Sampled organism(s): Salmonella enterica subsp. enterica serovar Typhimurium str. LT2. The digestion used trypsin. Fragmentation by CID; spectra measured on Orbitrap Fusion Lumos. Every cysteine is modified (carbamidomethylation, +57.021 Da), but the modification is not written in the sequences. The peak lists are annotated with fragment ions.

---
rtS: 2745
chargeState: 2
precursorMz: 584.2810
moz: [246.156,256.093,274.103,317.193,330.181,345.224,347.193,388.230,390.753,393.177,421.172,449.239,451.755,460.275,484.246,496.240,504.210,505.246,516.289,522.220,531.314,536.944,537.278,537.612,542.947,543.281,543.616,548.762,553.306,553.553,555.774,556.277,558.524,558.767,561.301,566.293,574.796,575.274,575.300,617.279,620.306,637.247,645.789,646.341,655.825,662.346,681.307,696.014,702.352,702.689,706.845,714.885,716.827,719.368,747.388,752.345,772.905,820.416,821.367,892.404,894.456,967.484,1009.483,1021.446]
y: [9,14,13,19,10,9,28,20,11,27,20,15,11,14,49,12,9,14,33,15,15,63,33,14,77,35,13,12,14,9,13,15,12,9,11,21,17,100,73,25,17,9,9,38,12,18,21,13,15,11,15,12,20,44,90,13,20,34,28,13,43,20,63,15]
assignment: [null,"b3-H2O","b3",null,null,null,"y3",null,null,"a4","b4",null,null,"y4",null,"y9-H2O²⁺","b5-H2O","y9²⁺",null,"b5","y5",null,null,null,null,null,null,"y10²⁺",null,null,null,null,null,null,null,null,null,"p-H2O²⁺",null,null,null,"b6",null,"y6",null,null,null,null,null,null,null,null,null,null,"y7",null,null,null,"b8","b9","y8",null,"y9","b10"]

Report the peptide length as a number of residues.
11 residues in total.

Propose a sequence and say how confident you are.
1. ASDFTDALAEK (confidence 0.99)